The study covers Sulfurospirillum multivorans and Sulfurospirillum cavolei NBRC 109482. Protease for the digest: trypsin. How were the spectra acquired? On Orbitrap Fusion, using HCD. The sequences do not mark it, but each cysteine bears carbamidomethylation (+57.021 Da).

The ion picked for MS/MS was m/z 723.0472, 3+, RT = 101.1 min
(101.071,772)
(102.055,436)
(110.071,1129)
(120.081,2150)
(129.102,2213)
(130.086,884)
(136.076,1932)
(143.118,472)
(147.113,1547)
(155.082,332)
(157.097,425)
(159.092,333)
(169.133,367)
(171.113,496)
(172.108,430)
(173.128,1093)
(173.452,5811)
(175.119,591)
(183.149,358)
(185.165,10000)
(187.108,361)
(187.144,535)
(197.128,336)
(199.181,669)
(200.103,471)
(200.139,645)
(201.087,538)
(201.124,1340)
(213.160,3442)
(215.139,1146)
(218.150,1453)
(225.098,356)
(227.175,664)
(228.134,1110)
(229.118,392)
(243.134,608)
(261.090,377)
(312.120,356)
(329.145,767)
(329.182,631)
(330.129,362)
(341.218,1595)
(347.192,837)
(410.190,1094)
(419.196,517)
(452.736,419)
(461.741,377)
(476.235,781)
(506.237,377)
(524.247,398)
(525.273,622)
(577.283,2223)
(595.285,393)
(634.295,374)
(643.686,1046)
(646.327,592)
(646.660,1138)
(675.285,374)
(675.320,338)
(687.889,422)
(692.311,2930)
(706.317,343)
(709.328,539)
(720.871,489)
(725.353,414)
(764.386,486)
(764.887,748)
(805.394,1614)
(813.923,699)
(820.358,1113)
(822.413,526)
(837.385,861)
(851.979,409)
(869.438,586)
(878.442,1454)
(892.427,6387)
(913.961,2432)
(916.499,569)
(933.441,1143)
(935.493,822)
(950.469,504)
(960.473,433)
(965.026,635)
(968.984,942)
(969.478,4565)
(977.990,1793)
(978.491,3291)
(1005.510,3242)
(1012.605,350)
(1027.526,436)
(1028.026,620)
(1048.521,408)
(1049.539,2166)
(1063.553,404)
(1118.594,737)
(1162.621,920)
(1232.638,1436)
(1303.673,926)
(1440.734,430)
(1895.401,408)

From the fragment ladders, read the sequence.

The neutral mass calculated from the precursor m/z 723.0472 and charge 3+ is 2166.120 Da.

y series from the C-terminal end, starting value H2O + H+ (19.018):
y1 147.113: +128.095 = K
y2 218.150: +71.037 = A
y3 347.192: +129.042 = E
y4 476.235: +129.043 = E
y5 577.283: +101.048 = T
y6 692.311: +115.028 = D
y7 805.394: +113.083 = L/I
y8 892.427: +87.033 = S
y9 1005.510: +113.083 = L/I
y10 1118.594: +113.084 = L/I
y11 1232.638: +114.044 = N
y12 1303.673: +71.035 = A
y13 1440.734: +137.061 = H
End of the y ladder to MH+: 726.39 = a gap of unknown composition

With a proton (1.007) as the starting point, the b ladder from the N-terminus reads:
b2 213.160: +212.153 = possibly L/I + V
b3 341.218: +128.058 = Q
b? 935.493: +594.275 = a gap of unknown composition
b? 1049.539: +114.046 = N
b? 1162.621: +113.082 = L/I

Between the cleavages of b 341.218 and y 1440.734, by the precursor mass: 386.18 = a gap of unknown composition

These steps get as far as <gap 212.153>Q<gap 386.18>HANLLSLDTEEAK, leaving the gaps open. I and L are not distinguished.

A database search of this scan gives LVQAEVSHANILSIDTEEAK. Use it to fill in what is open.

- LV: calculated 212.152, observed 212.153
- AEVS: calculated 386.180, observed 386.18
Peptide mass: 2166.117 Da (calculated).

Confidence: 99%
Identified fragments:
a2 185.165
y8 892.427
y18-NH3++ 969.478
b2 213.160
y18++ isotope 978.491
y9 1005.510
y6 692.311
y17++ 913.961
y5 577.283
y1-H2O 129.102
b10 1049.539
y18++ 977.990
y7 805.394
b3 341.218
y1 147.113
y16++ 878.442
y2 218.150
y11 1232.638
y2-NH3 201.124
immonium H 110.071
internal-VQ 228.134
y18-H2O++ 968.984
y12 1303.673
b11 1162.621
y1-NH3 130.086
y3 347.192
b9 935.493
y4 476.235
immonium Q 101.071
internal-QAE 329.145
y14++ isotope 764.887
y10 1118.594
y15++ 813.923
internal-IL-CO 199.181
internal-IL 227.175
y2-H2O 200.139
y3-H2O 329.182
b10++ 525.273
y19++ isotope 1028.026
y16-H2O++ 869.438
internal-AE 201.087
y13++ 720.871
y14++ 764.386
internal-QA 200.103
immonium E 102.055
y19++ 1027.526
y13 1440.734
internal-QA-CO 172.108
internal-EV 229.118
y6-NH3 675.285
internal-EEA 330.129
internal-VS 187.108
internal-EEA-H2O 312.120
internal-SH 225.098